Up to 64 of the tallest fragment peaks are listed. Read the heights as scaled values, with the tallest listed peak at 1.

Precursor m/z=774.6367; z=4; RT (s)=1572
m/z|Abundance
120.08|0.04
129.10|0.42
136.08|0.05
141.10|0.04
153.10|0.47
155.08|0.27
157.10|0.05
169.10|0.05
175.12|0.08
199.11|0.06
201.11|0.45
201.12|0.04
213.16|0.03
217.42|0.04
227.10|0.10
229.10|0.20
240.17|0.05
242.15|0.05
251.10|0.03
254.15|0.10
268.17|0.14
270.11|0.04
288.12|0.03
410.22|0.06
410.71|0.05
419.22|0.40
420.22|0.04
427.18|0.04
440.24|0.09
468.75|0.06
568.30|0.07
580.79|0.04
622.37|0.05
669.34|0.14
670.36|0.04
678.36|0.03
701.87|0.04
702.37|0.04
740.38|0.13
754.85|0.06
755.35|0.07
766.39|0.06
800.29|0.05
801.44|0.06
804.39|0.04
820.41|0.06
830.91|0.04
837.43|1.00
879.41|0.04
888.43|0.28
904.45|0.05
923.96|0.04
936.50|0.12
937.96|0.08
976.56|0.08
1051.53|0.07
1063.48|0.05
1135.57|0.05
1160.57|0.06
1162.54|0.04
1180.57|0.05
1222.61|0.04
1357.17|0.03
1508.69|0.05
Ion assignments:
  175.12 y1
  440.24 y3
  568.30 y4
  669.34 y5
  740.38 y6
  837.43 y7
  419.22 y7++
  936.50 y8
  468.75 y8++
  1051.53 y9
  1180.57 y10
  755.35 y13++
  1222.61 y21++
  904.45 y24+++
  157.10 b2
  254.15 b3
  820.41 y7-NH3
  410.22 y7-H2O++
  410.71 y7-NH3++
  129.10 a2
  141.10 PA-CO internal
  155.08 PG internal
  169.10 PA internal
  199.11 PT internal
  201.11 PM-CO internal
  227.10 EP internal
  229.10 PM internal
  268.17 PGL internal
  427.18 EPEA internal
  622.37 PGLPTR internal
First choice: GVPMPGLPTRPKEPEAEEEDVPATQHQR
Confidence: almost certain, 99%
Theoretical neutral mass: 3094.5142 Da
Bonds covered: 14 of 27
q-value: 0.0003
Protein match: Actin binding protein (AA0117_g3020, A0A177D5F6)
Residues: 543-570
Residues whose order the peaks leave open: G1-V2, P5-L7, P8-E15, A16-E18, H26-Q27

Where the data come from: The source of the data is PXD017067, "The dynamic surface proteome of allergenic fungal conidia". Live conidia washed in ammonium bicarbonate, shaved with trypsin for 5 min, filtered and dried; secreted proteins purified by C4 SPE and digested. Nano-RSLC C18 reversed-phase, Q Exactive Plus/HF, positive mode, Top10 DDA with HCD. Sample conditions: organism: Alternaria alternata; material: resting conidia. Digestion enzyme: trypsin.